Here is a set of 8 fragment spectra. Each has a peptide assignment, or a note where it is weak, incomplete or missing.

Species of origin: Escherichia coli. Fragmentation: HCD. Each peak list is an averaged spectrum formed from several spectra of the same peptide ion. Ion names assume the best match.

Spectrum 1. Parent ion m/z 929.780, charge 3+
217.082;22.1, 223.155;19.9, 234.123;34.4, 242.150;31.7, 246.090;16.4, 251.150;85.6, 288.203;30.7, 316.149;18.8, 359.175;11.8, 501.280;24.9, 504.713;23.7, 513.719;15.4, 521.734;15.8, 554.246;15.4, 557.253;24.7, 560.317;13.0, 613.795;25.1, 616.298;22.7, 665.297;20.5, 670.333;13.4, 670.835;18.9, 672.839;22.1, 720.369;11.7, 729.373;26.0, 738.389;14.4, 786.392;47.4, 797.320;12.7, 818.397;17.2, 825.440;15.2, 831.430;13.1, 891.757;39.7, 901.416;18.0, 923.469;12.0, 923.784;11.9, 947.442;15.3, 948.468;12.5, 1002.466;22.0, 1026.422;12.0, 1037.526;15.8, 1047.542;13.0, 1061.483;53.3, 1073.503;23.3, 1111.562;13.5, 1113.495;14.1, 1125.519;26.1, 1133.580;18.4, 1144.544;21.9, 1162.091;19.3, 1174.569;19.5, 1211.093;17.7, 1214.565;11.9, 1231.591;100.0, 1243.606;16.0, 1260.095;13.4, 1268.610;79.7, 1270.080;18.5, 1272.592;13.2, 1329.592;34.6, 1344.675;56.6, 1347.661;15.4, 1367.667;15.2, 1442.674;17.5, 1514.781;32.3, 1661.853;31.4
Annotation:
y4: 560.32
y6 +EE: 818.40
y7 +E: 947.44
y8 +N: 1061.48
y9 +I: 1174.57
y10 +G: 1231.59
y10++: 616.30
y11 +L: 1344.68
y11++: 672.84
y12++ +I: 729.37
y13 +G: 1514.78
y14 +F: 1661.85
y14++: 831.43
b2 +IH: 251.15
b7: 797.32
y10-NH3: 1214.57
y12-H2O++: 720.37
y22-H2O++: 1260.10
a2: 223.16
parent-H2O+++: 923.78
Match: IHN[+0.9840]GDMQQ[+0.9840]TVFGILGINEEEQREK [80%] / IHN[+0.9840]GDMQ[+0.9840]QTVFGILGINEEEQREK [15%]
The site of the modification is ambiguous.

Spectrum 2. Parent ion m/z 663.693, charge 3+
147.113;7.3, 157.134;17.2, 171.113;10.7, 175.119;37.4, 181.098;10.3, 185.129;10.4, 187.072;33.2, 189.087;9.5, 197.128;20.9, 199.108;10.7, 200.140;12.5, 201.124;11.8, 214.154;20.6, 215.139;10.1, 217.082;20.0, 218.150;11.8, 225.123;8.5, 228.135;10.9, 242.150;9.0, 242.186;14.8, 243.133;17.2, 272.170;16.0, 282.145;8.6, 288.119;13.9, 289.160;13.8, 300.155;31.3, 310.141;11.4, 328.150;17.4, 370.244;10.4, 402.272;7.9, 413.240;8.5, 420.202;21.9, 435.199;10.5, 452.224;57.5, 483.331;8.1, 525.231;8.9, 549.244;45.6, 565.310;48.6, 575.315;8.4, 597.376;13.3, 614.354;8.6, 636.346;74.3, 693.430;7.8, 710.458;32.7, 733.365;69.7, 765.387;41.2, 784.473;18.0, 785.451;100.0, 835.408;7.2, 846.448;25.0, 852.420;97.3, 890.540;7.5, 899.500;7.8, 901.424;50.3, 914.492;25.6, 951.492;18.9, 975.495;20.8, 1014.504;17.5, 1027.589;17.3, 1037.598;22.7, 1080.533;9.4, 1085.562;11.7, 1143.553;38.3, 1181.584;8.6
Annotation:
y1 +R: 175.12
y2 +N: 289.16
y3 +Y: 452.22
y4 +I: 565.31
y5 +A: 636.35
y6 +E: 765.39
y7 +S: 852.42
y8 +V: 951.49
y9 +E: 1080.53
y10 +T: 1181.58
b2 +IK: 242.19
b3 +Q: 370.24
b4 +I: 483.33
y3-NH3: 435.20
b6-H2O: 693.43
internal-SEA: 288.12
internal-PTE-H2O: 310.14
internal-PTE: 328.15
Match: IKQIN[+0.9840]LPTEVSEAIYNR [99%]
Formula: C88H145N23O29 | Theoretical neutral mass: 1988.0579 Da

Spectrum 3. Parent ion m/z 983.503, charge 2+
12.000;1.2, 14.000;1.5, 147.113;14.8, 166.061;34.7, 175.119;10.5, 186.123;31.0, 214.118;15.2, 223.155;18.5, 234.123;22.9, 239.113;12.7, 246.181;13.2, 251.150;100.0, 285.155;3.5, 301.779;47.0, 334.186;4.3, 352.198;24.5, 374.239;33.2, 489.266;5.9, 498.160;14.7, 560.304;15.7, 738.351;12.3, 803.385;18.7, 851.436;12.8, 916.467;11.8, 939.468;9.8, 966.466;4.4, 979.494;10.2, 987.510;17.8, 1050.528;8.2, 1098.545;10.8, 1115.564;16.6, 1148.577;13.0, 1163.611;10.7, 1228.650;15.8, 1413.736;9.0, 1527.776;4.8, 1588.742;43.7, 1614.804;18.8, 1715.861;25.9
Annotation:
y1 +K: 147.11
y2 +V: 246.18
y4 +GA: 374.24
y5 +D: 489.27
y6 +A: 560.30
y8 +NE: 803.39
y9 +L: 916.47
y10 +A: 987.51
y11 +Q: 1115.56
y12 +L: 1228.65
y14 +GQ: 1413.74
y15 +N: 1527.78
y16 +S: 1614.80
y17 +T: 1715.86
b2 +IH: 251.15
b3 +T: 352.20
b7: 738.35
b8 +L: 851.44
b9 +Q: 979.49
b10 +A: 1050.53
b11 +L: 1163.61
y11-NH3: 1098.55
b3-H2O: 334.19
a2: 223.16
internal-HT: 239.11
Match: IHTSNGQLQALNEADGAVK [99%]
Formula: C82H136N26O30 | Theoretical neutral mass: 1964.9916 Da

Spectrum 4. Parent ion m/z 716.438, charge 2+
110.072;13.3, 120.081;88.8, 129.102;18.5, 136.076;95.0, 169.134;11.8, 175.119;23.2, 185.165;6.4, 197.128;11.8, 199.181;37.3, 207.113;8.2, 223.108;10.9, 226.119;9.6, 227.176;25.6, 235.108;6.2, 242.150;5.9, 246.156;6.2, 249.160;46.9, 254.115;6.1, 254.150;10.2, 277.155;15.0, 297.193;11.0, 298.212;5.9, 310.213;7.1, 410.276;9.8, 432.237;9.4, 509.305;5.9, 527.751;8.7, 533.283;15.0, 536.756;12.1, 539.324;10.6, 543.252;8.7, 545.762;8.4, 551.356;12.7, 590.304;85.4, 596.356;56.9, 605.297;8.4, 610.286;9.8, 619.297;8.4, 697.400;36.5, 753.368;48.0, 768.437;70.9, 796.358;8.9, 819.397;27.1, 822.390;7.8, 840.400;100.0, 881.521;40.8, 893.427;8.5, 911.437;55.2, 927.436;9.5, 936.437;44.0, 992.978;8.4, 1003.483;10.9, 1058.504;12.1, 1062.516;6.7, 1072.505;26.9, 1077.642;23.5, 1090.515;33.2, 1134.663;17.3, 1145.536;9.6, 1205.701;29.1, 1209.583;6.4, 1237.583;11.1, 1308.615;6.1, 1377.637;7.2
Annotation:
y1 +R: 175.12
y5: 596.36
y6 +T: 697.40
y7 +A: 768.44
y8 +I: 881.52
y10 +PV: 1077.64
y10++: 539.32
y11 +G: 1134.66
y12 +A: 1205.70
b2 +II: 227.18
b3 +A: 298.21
b6 +GPV: 551.36
a2: 199.18
internal-AGP: 226.12
internal-IAG: 242.15
internal-GPV: 254.15
internal-PVI: 310.21
Match: IIAGPVIATPPVQR [99%]
Formula: C66H114N18O17 | Theoretical neutral mass: 1430.8609 Da

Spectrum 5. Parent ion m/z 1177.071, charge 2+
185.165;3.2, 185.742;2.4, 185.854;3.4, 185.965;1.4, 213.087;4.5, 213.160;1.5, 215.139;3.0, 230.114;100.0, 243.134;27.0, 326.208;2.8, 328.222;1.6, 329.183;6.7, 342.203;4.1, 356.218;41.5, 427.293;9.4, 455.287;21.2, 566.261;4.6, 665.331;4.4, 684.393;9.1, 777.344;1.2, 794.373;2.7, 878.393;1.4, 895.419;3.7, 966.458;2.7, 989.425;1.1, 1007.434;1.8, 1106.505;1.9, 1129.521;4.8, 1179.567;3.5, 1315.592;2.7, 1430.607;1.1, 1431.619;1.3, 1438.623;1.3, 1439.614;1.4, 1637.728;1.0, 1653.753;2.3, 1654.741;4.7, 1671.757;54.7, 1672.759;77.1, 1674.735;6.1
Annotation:
b7: 777.34
b8 +T: 878.39
b9 +E: 1007.43
b10 +V: 1106.51
b13 +SNM: 1438.62
b15 +SK: 1653.75
b9-H2O: 989.43
a3: 329.18
b13 13C: 1439.61
Match: IQDADYATEVSNMSKAQIIQQ [90%]
Formula: C99H161N27O37S | Theoretical neutral mass: 2352.1267 Da

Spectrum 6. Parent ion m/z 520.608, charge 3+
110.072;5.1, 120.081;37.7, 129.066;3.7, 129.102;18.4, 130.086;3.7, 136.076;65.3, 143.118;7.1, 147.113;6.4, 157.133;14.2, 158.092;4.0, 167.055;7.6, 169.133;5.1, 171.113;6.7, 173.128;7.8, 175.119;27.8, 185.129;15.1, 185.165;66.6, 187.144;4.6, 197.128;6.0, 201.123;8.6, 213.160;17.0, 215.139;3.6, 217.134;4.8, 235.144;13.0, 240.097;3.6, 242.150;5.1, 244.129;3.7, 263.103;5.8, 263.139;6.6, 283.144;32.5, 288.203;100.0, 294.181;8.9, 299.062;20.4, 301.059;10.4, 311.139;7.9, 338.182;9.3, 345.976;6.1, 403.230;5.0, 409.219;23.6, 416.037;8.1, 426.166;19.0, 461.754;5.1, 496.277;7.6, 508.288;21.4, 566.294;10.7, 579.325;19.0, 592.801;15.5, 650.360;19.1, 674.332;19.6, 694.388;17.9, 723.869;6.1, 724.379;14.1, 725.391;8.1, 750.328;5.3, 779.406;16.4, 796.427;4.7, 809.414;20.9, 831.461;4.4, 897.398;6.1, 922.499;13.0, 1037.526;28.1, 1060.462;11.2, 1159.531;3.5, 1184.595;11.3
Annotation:
y1 +R: 175.12
y2 +I: 288.20
y3 +D: 403.23
y4 +Y: 566.29
y5 +K: 694.39
y6 +D: 809.41
y7 +L: 922.50
y7++: 461.75
y8 +D: 1037.53
y9 +F: 1184.60
y9++: 592.80
y10++ +Y: 674.33
y11++ +V: 723.87
b2 +IV: 213.16
y1-NH3: 158.09
a2: 185.17
internal-VY-CO: 235.14
internal-DK: 244.13
internal-FD: 263.10
internal-VY: 263.14
internal-YF-CO: 283.14
internal-YF: 311.14
internal-YFD: 426.17
F immonium: 120.08
Y immonium: 136.08
Match: IVYFDLDKYDIR [99%]
Formula: C74H110N16O21 | Theoretical neutral mass: 1558.8031 Da

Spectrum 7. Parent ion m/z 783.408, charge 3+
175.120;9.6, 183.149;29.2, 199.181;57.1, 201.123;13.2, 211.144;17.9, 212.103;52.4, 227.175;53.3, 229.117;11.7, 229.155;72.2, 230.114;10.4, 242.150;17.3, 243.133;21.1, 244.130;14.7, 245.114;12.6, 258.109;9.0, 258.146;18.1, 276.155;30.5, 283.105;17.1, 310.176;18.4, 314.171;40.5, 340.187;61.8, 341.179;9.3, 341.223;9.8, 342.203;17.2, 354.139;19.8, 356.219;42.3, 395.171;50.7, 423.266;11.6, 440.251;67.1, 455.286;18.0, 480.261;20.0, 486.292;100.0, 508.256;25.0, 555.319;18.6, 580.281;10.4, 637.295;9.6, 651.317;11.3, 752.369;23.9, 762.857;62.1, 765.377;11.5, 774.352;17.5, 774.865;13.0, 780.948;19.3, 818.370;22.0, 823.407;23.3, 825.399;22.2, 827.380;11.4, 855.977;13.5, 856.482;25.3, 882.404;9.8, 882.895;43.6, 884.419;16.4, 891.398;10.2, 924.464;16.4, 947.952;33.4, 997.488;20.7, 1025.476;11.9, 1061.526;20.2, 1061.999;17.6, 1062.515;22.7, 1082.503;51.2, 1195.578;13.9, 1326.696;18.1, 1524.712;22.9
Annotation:
y1 +R: 175.12
y6: 580.28
y7 +A: 651.32
y8 +T: 752.37
y9 +A: 823.41
Match: IVTITDRQGNALGWATAGGSGFR [60%]

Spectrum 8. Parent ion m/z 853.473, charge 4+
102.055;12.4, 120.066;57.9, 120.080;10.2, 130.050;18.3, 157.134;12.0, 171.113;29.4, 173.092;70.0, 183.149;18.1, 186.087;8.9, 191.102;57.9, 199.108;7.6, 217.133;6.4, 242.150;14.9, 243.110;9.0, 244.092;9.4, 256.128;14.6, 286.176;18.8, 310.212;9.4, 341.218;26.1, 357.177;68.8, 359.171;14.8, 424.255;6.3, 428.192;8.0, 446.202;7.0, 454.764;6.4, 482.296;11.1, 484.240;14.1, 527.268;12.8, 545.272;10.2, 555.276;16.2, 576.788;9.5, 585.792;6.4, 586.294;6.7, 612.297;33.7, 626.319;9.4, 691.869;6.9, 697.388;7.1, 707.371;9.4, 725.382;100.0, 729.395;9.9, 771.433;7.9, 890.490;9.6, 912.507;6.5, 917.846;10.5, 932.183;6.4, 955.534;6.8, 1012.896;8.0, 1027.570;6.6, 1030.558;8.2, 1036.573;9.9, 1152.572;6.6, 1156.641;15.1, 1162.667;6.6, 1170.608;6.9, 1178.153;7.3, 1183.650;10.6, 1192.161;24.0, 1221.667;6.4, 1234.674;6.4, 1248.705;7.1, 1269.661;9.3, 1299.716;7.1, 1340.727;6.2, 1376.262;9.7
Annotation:
y1 +T: 120.07
y2 +A: 191.10
y25++: 1221.67
b2 +IG: 171.11
b3 +A: 242.15
b4 +D: 357.18
b6 +PT: 555.28
b7 +G: 612.30
b8 +L: 725.38
b13: 1269.66
b21++: 1030.56
b28+++: 932.18
b31+++ +NAG: 1012.90
b32+++ +A: 1036.57
y1-H2O: 102.06
y2-H2O: 173.09
y3-H2O: 286.18
b8-H2O: 707.37
b12-H2O: 1152.57
b25-NH3++: 1234.67
a8: 697.39
internal-NA: 186.09
internal-PT: 199.11
internal-NAG: 243.11
internal-GAD: 244.09
internal-PTG: 256.13
internal-PLV: 310.21
internal-PFN: 359.17
internal-PLVN: 424.26
internal-PFNS: 446.20
internal-PFNSV: 545.27
F immonium: 120.08
Match: IGADPTGLPFNSVIALELHGGKPLSPLVNAGAIAT [90%]
Formula: C155H252N40O46 | Theoretical neutral mass: 3409.8609 Da